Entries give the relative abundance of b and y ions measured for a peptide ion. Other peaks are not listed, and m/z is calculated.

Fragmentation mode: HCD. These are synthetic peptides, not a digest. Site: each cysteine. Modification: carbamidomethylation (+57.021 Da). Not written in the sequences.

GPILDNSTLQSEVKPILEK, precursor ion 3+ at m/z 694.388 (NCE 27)
pk 147.113 13 y1
pk 155.081 13 b2
pk 268.166 25 b3
pk 276.155 7 y2
pk 381.250 8 b4
pk 389.239 6 y3
pk 413.773 3 y7^2+
pk 496.277 10 b5
pk 521.811 8 y9^2+
pk 585.840 9 y10^2+
pk 599.376 20 y5
pk 610.320 2 b6
pk 642.382 8 y11^2+
pk 692.906 16 y12^2+
pk 727.471 9 y6
pk 736.422 29 y13^2+
pk 793.443 52 y14^2+
pk 798.399 3 b8
pk 826.540 6 y7
pk 850.957 100 y15^2+
pk 907.499 45 y16^2+
pk 911.483 5 b9
pk 955.582 4 y8
pk 1042.614 13 y9
pk 1170.673 6 y10
pk 1255.616 3 b12
pk 1283.757 2 y11

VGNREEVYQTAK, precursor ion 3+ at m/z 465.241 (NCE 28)
pk 136.074 5 imm Y
pk 147.113 7 y1
pk 157.097 5 b2
pk 218.150 2 y2
pk 305.663 4 y5^2+
pk 319.198 3 y3
pk 343.167 5 b6^2+
pk 447.256 5 y4
pk 556.284 3 b5
pk 610.320 14 y5
pk 619.312 14 y10^2+
pk 624.304 2 b11^2+
pk 647.823 100 y11^2+
pk 685.326 9 b6
pk 709.388 4 y6
pk 784.395 4 b7

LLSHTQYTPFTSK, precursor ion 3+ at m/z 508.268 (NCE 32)
pk 147.113 10 y1
pk 227.175 11 b2
pk 234.145 18 y2
pk 290.160 25 y5^2+
pk 335.193 34 y3
pk 340.684 5 y6^2+
pk 340.690 5 b6^2+
pk 422.216 1 y7^2+
pk 422.222 1 b7^2+
pk 472.745 3 b8^2+
pk 482.261 17 y4
pk 552.314 4 b5
pk 579.314 100 y5
pk 605.299 15 y10^2+
pk 645.330 1 b11^2+
pk 648.815 26 y11^2+
pk 680.361 33 y6
pk 680.373 33 b6
pk 705.357 22 y12^2+
pk 843.425 22 y7
pk 843.436 22 b7
pk 971.483 7 y8
pk 1072.531 18 y9

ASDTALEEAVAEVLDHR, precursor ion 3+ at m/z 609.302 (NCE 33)
pk 156.593 2 y2^2+
pk 159.076 25 b2
pk 175.119 13 y1
pk 270.648 1 y4^2+
pk 274.103 10 b3
pk 312.178 99 y2
pk 320.182 3 y5^2+
pk 375.151 16 b4
pk 384.704 2 y6^2+
pk 420.222 8 y7^2+
pk 427.205 19 y3
pk 446.188 7 b5
pk 469.756 5 y8^2+
pk 505.275 7 y9^2+
pk 540.289 28 y4
pk 559.272 2 b6
pk 569.796 9 y10^2+
pk 634.318 18 y11^2+
pk 639.357 33 y5
pk 688.315 1 b7
pk 690.859 21 y12^2+
pk 726.378 15 y13^2+
pk 768.400 41 y6
pk 776.902 6 y14^2+
pk 817.357 4 b8
pk 834.415 6 y15^2+
pk 839.437 100 y7
pk 877.931 3 y16^2+
pk 888.395 2 b9
pk 938.505 36 y8
pk 987.463 1 b10
pk 1009.543 29 y9
pk 1138.585 21 y10
pk 1267.628 16 y11
pk 1380.712 3 y12

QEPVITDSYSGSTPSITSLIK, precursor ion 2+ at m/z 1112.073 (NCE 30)
pk 147.113 10 y1
pk 258.108 51 b2
pk 355.161 8 b3
pk 454.230 25 b4
pk 460.313 13 y4
pk 561.361 29 y5
pk 567.314 29 b5
pk 674.445 8 y6
pk 858.529 98 y8
pk 959.577 22 y9
pk 983.523 100 y19^2+
pk 1046.609 27 y10
pk 1190.663 94 y12
pk 1353.726 43 y13
pk 1440.758 38 y14
pk 1555.785 38 y15
pk 1656.833 75 y16
pk 1769.917 23 y17

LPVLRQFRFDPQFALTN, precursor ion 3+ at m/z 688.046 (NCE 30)
pk 133.061 24 y1
pk 211.144 1 b2
pk 234.108 29 y2
pk 310.213 1 b3
pk 347.193 3 y3
pk 418.230 1 y4
pk 505.817 1 b8^2+
pk 579.351 1 b9^2+
pk 636.864 72 b10^2+
pk 685.391 2 b11^2+
pk 749.420 68 b12^2+
pk 790.409 1 y7
pk 822.954 48 b13^2+
pk 858.473 100 b14^2+
pk 915.015 55 b15^2+
pk 926.497 1 y15^2+
pk 965.539 14 b16^2+
pk 975.023 1 y16^2+
pk 1272.721 3 b10

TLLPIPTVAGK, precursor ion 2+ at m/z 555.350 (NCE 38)
pk 147.113 1 y1
pk 204.134 3 y2
pk 215.139 74 b2
pk 275.171 11 y3
pk 286.674 4 y6^2+
pk 328.223 2 b3
pk 374.240 8 y4
pk 391.742 4 y8^2+
pk 448.284 1 y9^2+
pk 475.287 3 y5
pk 572.340 100 y6
pk 685.424 7 y7
pk 782.477 37 y8
pk 895.561 6 y9

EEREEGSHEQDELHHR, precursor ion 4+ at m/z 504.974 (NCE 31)
pk 175.119 80 y1
pk 225.122 56 y3^2+
pk 281.664 55 y4^2+
pk 312.178 100 y2
pk 346.185 21 y5^2+
pk 400.855 20 y9^3+
pk 403.699 18 y6^2+
pk 448.873 33 y11^3+
pk 449.237 81 y3
pk 467.728 21 y7^2+
pk 491.887 24 y12^3+
pk 532.249 63 y8^2+
pk 562.321 56 y4
pk 569.240 20 b14^3+
pk 600.779 17 y9^2+
pk 663.763 37 b11^2+
pk 673.279 37 b5
pk 728.285 29 b12^2+
pk 817.332 21 b7

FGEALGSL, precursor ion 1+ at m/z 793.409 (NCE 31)
pk 132.102 4 y1
pk 205.097 21 b2
pk 219.134 18 y2
pk 276.155 12 y3
pk 334.140 49 b3
pk 389.239 32 y4
pk 405.177 100 b4
pk 460.277 20 y5
pk 518.261 63 b5
pk 575.282 27 b6
pk 589.319 5 y6
pk 646.341 3 y7
pk 662.314 20 b7

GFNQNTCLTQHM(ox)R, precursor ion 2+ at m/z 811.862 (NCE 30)
pk 175.119 43 y1
pk 205.097 44 b2
pk 319.140 41 b3
pk 322.154 57 y2
pk 447.199 28 b4
pk 459.213 81 y3
pk 531.745 11 y8^2+
pk 561.242 24 b5
pk 587.272 74 y4
pk 588.766 9 y9^2+
pk 652.795 25 y10^2+
pk 662.289 12 b6
pk 688.320 89 y5
pk 709.817 86 y11^2+
pk 783.351 13 y12^2+
pk 801.404 51 y6
pk 961.434 95 y7
pk 1062.482 100 y8
pk 1176.525 86 y9
pk 1301.569 11 b11
pk 1304.583 11 y10

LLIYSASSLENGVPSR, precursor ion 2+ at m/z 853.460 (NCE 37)
pk 175.119 20 y1
pk 227.175 100 b2
pk 262.151 8 y2
pk 340.259 11 b3
pk 359.204 68 y3
pk 458.272 4 y4
pk 515.294 18 y5
pk 629.337 24 y6
pk 740.376 2 y14^2+
pk 758.379 17 y7
pk 835.456 2 b8
pk 871.463 15 y8
pk 958.495 18 y9
pk 1045.527 37 y10
pk 1116.564 26 y11
pk 1203.596 49 y12
pk 1366.660 44 y13
pk 1479.744 13 y14

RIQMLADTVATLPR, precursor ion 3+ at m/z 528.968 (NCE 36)
pk 175.119 13 y1
pk 270.192 1 b2
pk 272.172 17 y2
pk 321.691 4 b5^2+
pk 357.210 1 b6^2+
pk 385.256 11 y3
pk 398.251 19 b3
pk 414.723 1 b7^2+
pk 465.247 6 b8^2+
pk 486.303 38 y4
pk 529.292 36 b4
pk 557.341 100 y5
pk 642.376 25 b5
pk 656.409 18 y6
pk 713.413 20 b6
pk 757.457 7 y7
pk 828.440 47 b7
pk 872.484 8 y8
pk 929.487 26 b8
pk 943.521 4 y9

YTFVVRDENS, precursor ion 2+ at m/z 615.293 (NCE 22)
pk 106.050 3 y1
pk 220.093 13 y2
pk 265.118 82 b2
pk 409.704 1 y7^2+
pk 412.187 20 b3
pk 441.229 1 b7^2+
pk 464.162 3 y4
pk 483.238 35 y8^2+
pk 505.751 4 b8^2+
pk 511.255 22 b4
pk 533.762 7 y9^2+
pk 562.772 32 b9^2+
pk 610.324 7 b5
pk 620.263 32 y5
pk 719.332 66 y6
pk 766.425 7 b6
pk 818.400 46 y7
pk 881.452 3 b7
pk 965.469 100 y8
pk 1010.494 15 b8
pk 1066.516 13 y9
pk 1124.537 3 b9

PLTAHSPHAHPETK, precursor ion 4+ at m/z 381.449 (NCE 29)
pk 147.113 22 y1
pk 211.144 30 b2
pk 237.632 94 y4^2+
pk 248.160 94 y2
pk 260.648 46 b5^2+
pk 306.159 22 y8^3+
pk 306.161 22 y5^2+
pk 312.192 17 b3
pk 377.203 24 y3
pk 380.856 15 y10^3+
pk 383.229 9 b4
pk 410.209 43 y7^2+
pk 421.219 22 b8^2+
pk 438.218 24 y12^3+
pk 458.735 28 y8^2+
pk 474.256 100 y4
pk 502.251 26 y9^2+
pk 520.288 18 b5
pk 570.781 16 y10^2+
pk 606.299 9 y11^2+
pk 607.320 9 b6
pk 611.315 8 y5
pk 682.352 23 y6
pk 819.411 6 y7
pk 912.469 6 b9
pk 916.464 28 y8
pk 1003.496 6 y9